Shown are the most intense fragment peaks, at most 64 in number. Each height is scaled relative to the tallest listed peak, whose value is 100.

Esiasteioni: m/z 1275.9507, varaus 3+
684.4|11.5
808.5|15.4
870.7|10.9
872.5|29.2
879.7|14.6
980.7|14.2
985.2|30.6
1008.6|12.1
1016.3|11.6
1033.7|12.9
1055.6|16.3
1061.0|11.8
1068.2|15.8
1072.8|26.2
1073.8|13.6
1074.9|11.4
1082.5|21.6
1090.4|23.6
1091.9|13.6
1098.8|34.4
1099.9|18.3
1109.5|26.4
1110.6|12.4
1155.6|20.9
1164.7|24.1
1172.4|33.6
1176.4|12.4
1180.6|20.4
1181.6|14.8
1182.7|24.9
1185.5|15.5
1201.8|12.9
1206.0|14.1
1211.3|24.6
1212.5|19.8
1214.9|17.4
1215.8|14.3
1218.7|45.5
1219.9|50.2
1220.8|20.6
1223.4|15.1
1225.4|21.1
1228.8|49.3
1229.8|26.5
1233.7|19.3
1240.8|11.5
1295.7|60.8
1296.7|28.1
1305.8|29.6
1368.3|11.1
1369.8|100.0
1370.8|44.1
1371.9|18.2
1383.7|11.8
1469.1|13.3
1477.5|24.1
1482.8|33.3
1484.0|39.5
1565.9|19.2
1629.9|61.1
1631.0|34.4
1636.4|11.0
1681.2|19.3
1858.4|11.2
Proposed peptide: FATTFYQHLADSKN[Deamidated]DNDNIFLSPLSISTAFAM[Oxidation]TK
Chance of being right: 30%
Other possibilities: FATTFYQHLADSKNDN[Deamidated]DNIFLSPLSISTAFAM[Oxidation]TK (confidence 25%); FATTFYQHLADSKNDNDN[Deamidated]IFLSPLSISTAFAM[Oxidation]TK (confidence 15%); FATTFYQ[Deamidated]HLADSKNDNDNIFLSPLSISTAFAM[Oxidation]TK (confidence 10%); none of these (confidence 20%)
Same sequence; the site is what is uncertain.
Precursor neutral mass: 3824.830 Da
Explained peaks for the first candidate: 1369.8 -> y13, 1629.9 -> y15, 1295.7 -> b11, 1370.8 -> y13 isotope, 1484.0 -> y27(2+), 1098.8 -> b19(2+), 1631.0 -> y15 isotope, 1172.4 -> b20(2+), 1482.8 -> y14, 985.2 -> b17(2+) or b26(3+), 872.5 -> y8, 1296.7 -> b11 isotope, 1109.5 -> b9, 1180.6 -> b10, 1055.6 -> y10-NH3, 1185.5 -> y11, 1181.6 -> b10 isotope, 1033.7 -> b18-H2O(2+), 1110.6 -> b9 isotope, 684.4 -> y6

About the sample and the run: The sample is from Homo sapiens. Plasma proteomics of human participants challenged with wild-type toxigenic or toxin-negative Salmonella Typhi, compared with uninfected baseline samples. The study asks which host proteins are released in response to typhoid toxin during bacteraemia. Conditions of this sample: material: blood plasma, immunodepleted of 14 abundant proteins. Digestion of the proteins employed trypsin. Acquisition details: instrument LTQ Orbitrap Elite, fragmentation CID. Low-resolution MS/MS; allow 0.5 m/z on fragment masses.